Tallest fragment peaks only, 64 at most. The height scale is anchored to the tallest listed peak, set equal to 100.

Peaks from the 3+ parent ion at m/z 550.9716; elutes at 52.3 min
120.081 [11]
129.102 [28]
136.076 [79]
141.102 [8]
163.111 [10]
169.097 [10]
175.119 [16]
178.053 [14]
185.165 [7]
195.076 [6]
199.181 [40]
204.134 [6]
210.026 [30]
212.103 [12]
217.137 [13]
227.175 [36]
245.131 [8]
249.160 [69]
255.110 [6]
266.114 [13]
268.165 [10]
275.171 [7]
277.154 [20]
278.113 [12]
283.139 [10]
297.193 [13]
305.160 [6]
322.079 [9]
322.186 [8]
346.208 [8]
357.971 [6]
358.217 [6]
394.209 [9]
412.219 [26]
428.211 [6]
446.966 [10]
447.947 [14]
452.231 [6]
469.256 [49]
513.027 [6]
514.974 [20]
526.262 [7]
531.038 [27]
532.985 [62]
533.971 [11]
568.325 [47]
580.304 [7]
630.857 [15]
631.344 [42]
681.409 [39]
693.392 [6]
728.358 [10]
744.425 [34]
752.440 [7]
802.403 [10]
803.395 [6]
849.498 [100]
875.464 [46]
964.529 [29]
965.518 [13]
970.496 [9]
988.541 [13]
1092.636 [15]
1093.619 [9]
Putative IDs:
1) LYNPAKDPALVFFR | high, 99%
Modifications: none
Molecular formula: C80H119N19O19
Mass error: +0.0 ppm
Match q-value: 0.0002
Neutral mass: 1649.893 Da
Fragment matches: 175.119 y1, 322.186 y2, 469.256 y3, 568.325 y4, 681.409 y5, 752.440 y6, 849.498 y7, 964.529 y8, 1092.636 y9, 630.857 y11^2+, 277.154 b2, 802.403 b7, 970.496 b9, 305.160 y2-NH3, 452.231 y3-NH3, 249.160 a2, 141.102 PA-CO internal, 169.097 PA internal, 212.103 NP internal, 278.113 YN internal, 283.139 NPA internal, 297.193 PAK internal, 412.219 PAKD internal, 120.081 imm. F, 136.076 imm. Y

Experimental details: Proteins were subjected to digestion with trypsin. The fragmentation method was HCD, and the measurements were made on Q Exactive.